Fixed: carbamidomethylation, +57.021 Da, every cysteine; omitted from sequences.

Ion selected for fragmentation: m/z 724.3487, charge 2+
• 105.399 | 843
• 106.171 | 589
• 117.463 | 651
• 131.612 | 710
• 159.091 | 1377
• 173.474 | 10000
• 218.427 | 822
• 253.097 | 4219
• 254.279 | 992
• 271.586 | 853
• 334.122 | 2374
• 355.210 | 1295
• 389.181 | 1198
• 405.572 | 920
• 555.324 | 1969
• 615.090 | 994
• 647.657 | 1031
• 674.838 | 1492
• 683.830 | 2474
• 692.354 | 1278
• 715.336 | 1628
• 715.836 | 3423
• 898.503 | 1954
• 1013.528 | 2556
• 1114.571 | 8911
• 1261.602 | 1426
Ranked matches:
1. WM[+15.9949]TDTEISLHAK, confident, 98%
Modifications: oxidation on M2; Molecular formula: C63H98N16O21S; Monoisotopic mass: 1446.6813 Da; Precursor mass error: +1.1 ppm; Explained intensity: 50%; Organism: Schizosaccharomyces japonicus; Observed mass: 1446.683 Da; Order not shown by the fragments: T5-I7, S8-L9, H10-K12
Peak annotations:
m/z 159.09: imm W
m/z 334.12: b2
m/z 355.21: y3
m/z 555.32: y5
m/z 692.35: prec-CH4SO^2
m/z 715.34: prec-H2O^2
m/z 715.84: prec-NH3^2
m/z 898.50: y8
m/z 1013.53: y9
m/z 1114.57: y10
m/z 1261.60: y11

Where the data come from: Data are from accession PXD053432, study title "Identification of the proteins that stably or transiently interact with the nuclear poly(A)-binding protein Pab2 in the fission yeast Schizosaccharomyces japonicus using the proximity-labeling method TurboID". Sample source (organism): Schizosaccharomyces japonicus. Sample details: material: vegetative cells; genotype: Pab2-TurboID fusion; treatment: bait: Pab2-TurboID proximity labeling; extract: streptavidin enrichment of biotinylated proteins. The peptides come from proteins digested with trypsin. Tandem mass spectra were obtained on Orbitrap Fusion by means of HCD fragmentation.